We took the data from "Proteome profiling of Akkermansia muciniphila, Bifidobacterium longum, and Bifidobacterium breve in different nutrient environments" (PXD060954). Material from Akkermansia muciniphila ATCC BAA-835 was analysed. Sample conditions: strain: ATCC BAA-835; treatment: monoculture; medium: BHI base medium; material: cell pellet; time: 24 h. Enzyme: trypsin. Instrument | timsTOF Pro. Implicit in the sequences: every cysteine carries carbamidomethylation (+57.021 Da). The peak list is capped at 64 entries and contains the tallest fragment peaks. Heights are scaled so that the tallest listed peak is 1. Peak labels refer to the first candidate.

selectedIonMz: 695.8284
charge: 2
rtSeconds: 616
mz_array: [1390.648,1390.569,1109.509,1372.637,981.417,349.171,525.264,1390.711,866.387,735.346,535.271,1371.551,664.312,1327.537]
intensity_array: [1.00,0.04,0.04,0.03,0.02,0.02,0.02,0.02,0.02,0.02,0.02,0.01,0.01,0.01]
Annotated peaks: 349.171 is y3, 525.264 is b5, 535.271 is y5, 664.312 is y6, 735.346 is y7, 866.387 is y8, 981.417 is y9, 1109.509 is y10, 1390.648 is precursor
Peptide call: [Glu->pyro-Glu]-EAVKDMAESVSDK
ID confidence: unlikely